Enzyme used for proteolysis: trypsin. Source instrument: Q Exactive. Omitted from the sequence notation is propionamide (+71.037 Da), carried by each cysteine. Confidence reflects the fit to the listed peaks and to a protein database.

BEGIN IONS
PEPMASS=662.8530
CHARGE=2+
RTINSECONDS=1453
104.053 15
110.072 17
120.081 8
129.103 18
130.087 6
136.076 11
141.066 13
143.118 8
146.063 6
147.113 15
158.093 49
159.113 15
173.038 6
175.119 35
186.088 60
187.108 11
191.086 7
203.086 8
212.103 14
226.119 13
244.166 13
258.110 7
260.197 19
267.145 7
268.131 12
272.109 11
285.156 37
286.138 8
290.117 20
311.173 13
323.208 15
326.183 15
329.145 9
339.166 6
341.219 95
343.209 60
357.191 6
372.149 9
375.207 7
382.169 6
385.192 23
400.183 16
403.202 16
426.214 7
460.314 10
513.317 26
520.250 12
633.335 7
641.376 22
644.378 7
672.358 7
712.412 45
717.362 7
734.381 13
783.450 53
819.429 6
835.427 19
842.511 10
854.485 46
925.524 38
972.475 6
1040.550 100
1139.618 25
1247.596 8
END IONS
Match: NAVDAAAAQGIPAR
Est. probability: 0.99
Elemental formula: C55H93N19O19 | Mass error: +1.5 ppm | Matched intensity: 54% | Order not shown by the fragments: N1-A2, G10-I11, P12-A13
Identified fragments:
158.093,a2
175.119,y1
186.088,b2
258.110,internal DAA
267.145,b3-H2O
268.131,b3-NH3
285.156,b3
326.183,y3-NH3
329.145,internal DAAA
343.209,y3
382.169,b4-H2O
400.183,b4
513.317,y5
641.376,y6
712.412,y7
783.450,y8
854.485,y9
925.524,y10
1040.550,y11
1139.618,y12